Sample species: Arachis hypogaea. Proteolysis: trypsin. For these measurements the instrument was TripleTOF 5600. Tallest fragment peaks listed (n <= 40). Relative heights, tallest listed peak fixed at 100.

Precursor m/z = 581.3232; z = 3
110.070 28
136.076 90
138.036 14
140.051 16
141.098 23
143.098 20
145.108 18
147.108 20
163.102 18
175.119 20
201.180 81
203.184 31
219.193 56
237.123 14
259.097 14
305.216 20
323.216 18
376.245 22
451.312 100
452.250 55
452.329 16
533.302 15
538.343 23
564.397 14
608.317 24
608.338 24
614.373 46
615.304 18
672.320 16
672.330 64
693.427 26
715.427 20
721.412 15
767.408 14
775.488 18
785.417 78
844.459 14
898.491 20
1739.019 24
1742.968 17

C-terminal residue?
Lysine (K).

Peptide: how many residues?
It has 9 residues.

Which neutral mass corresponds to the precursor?
That works out to 1740.948 Da: (m/z − 1.00728) × 3.

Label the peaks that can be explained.
136.076 imm. Y | 451.312 y1 | 452.250 b1 | 614.373 y2 | 615.304 b2 | 672.330 b3 | 715.427 y3 | 721.412 b4-CH4SO | 767.408 b4-H2O | 785.417 b4 | 844.459 y4 | 898.491 b5

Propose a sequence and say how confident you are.
1) [iTRAQ8plex]-M[Oxidation]YGLIETYK[iTRAQ8plex] | 99%

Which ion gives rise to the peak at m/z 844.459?
m/z 844.459 is y4: the last 4 residues (ETYK), charge 1+.